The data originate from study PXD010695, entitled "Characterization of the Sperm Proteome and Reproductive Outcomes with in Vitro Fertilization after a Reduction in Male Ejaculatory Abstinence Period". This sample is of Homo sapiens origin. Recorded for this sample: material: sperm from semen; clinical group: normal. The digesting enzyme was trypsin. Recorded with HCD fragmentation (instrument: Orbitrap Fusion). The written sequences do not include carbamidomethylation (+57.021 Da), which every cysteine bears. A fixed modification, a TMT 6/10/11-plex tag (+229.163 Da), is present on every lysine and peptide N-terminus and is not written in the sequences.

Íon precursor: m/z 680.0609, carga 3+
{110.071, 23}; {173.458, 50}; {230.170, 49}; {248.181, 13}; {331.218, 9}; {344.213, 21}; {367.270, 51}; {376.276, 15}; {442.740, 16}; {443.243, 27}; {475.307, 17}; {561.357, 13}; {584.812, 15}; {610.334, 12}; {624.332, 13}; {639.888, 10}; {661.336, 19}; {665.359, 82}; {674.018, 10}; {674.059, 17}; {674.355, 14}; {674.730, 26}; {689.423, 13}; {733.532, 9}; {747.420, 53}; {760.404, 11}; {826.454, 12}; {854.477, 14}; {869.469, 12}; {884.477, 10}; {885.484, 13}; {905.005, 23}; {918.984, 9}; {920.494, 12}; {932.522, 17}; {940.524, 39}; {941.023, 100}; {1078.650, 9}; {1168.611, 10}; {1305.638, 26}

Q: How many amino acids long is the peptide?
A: The peptide is 12 residues long.

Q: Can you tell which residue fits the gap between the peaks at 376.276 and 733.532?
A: The match is lysine (K) with a TMT 6/10/11-plex tag: gap 357.256, residue mass 357.258.

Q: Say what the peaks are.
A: {"y1 +K": 376.276, "y2 +K": 733.532, "y2(2+)": 367.270, "y4(2+) +TD": 475.307, "y5 +E": 1078.650, "y7(2+) +TV": 639.888, "y8(2+) +V": 689.423, "y11(2+) +SNE": 854.477, "b1 +T": 331.218, "b4 +SNE": 661.336, "b5 +V": 760.404, "b10": 1305.638, "parent-H2O(3+)": 674.059, "whole tag": 230.170}

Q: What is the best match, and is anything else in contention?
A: TSNEVTVETDKK [99%]

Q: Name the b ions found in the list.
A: b1, b4, b5 and b10.

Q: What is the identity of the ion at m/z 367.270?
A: At m/z 367.270: y2(2+), corresponding to the last 2 residues (KK), charge 2+.

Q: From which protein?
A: Protein FAM114A2 (FAM114A2, Q9NRY5), residues 223 to 234.